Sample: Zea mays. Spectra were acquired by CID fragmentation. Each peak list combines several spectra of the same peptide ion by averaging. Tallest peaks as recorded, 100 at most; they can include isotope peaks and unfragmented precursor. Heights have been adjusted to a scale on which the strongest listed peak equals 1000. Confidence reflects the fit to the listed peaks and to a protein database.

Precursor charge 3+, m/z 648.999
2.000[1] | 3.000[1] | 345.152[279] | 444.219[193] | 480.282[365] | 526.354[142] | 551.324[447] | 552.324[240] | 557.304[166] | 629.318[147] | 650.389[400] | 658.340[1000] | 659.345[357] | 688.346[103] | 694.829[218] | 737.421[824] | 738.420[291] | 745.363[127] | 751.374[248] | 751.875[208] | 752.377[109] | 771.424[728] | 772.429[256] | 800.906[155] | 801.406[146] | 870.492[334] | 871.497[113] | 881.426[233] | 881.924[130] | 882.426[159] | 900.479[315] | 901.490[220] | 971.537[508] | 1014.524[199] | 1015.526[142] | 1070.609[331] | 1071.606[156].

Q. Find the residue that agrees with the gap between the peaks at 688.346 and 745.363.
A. Spacing 57.017 -> glycine (G), residue mass 57.021.

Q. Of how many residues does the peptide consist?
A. Peptide length = 17 residues.

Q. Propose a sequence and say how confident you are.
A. ALC(+57.02)VLMGWNYSVAPVHK (prob. 0.99)

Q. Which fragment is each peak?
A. {"480.28": "y4", "551.32": "y5", "737.42": "y7", "900.48": "y8", "1014.52": "y9", "629.32": "y11^2", "694.83": "y12^2", "751.37": "y13^2", "800.91": "y14^2", "345.15": "b3", "444.22": "b4", "557.30": "b5", "688.35": "b6", "745.36": "b7", "552.32": "y5 isotope", "738.42": "y7 isotope", "751.88": "y13^2 isotope", "752.38": "y13^2 2nd isotope", "801.41": "y14^2 isotope", "901.49": "y8 isotope", "1015.53": "y9 isotope"}

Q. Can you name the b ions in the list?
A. b3, b4, b5, b6 and b7.

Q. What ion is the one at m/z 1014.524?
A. m/z 1014.524 is y9: the last 9 residues (NYSVAPVHK), charge 1+.

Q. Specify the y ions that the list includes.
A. y4, y5, y7, y8, y9, y11, y12, y13 and y14.